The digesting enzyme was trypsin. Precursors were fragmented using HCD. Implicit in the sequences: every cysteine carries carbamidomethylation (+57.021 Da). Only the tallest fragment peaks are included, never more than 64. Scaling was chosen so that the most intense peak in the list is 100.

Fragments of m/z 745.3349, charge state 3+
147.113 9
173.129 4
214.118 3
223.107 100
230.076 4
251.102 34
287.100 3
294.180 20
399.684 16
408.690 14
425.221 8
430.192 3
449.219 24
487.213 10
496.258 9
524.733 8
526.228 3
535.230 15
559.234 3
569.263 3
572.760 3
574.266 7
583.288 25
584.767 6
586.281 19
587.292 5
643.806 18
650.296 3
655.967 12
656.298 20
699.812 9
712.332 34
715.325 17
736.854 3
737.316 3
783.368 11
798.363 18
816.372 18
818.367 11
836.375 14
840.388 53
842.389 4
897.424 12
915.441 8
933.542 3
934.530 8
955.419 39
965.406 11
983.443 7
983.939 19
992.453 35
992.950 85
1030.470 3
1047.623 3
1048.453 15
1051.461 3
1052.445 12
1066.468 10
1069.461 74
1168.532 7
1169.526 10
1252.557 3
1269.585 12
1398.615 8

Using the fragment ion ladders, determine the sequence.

Converting the precursor at m/z 745.3349 (3+) to neutral mass gives 2232.983 Da.

With water plus a proton (19.018) as the starting point, the y ladder from the C-terminus reads:
y1 147.113: +128.095 = K
y2 294.180: +147.067 = F
y3 425.221: +131.041 = M
y4 496.258: +71.037 = A
y5 583.288: +87.030 = S
y6 712.332: +129.044 = E
y7 783.368: +71.036 = A
y8 840.388: +57.020 = G
y9 955.419: +115.031 = D
y10 1069.461: +114.042 = N
y11 1168.532: +99.071 = V
y12 1269.585: +101.053 = T
y13 1398.615: +129.030 = E
Whole peptide (MH+) minus the last y ion: 835.38 = residues not identified by this step

b ladder, starting at 1.007 for a proton, read from the N-terminus:
b2 251.102: +250.095 = perhaps S + Y (order unknown)
b(n) 737.316: +486.214 = residues not identified by this step
b(n) 836.375: +99.059 = V
b(n) 965.406: +129.031 = E
b(n) 1066.468: +101.062 = T

From these steps alone: {250.095}{486.214}VETVNDGAESAMFK.

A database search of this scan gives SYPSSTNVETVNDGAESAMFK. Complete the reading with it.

- SY: calculated 250.095, observed 250.095
- PSSTN: calculated 486.207, observed 486.214
Whole peptide: calculated 2232.984 Da, measured 2232.983.

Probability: 99%
What each peak is: 147.113 [y(1)] | 214.118 [int NV] | 223.107 [a(2)] | 230.076 [int ND] | 251.102 [b(2)] | 287.100 [int NDG] | 294.180 [y(2)] | 425.221 [y(3)] | 430.192 [int TVND] | 487.213 [int PSSTN] | 496.258 [y(4)] | 526.228 [y(10)-H2O++] | 535.230 [y(10)++] | 583.288 [y(5)] | 584.767 [y(11)++] | 586.281 [int PSSTNV] | 699.812 [y(13)++] | 712.332 [y(6)] | 737.316 [b(7)] | 783.368 [y(7)] | 818.367 [b(8)-H2O] | 836.375 [b(8)] | 840.388 [y(8)] | 955.419 [y(9)] | 965.406 [b(9)] | 983.443 [y(19)-H2O++] | 983.939 [y(19)-NH3++] | 992.453 [y(19)++] | 1048.453 [b(10)-H2O] | 1051.461 [y(10)-H2O] | 1052.445 [y(10)-NH3] | 1066.468 [b(10)] | 1069.461 [y(10)] | 1168.532 [y(11)] | 1169.526 [y(11) isotope] | 1252.557 [y(12)-NH3] | 1269.585 [y(12)] | 1398.615 [y(13)]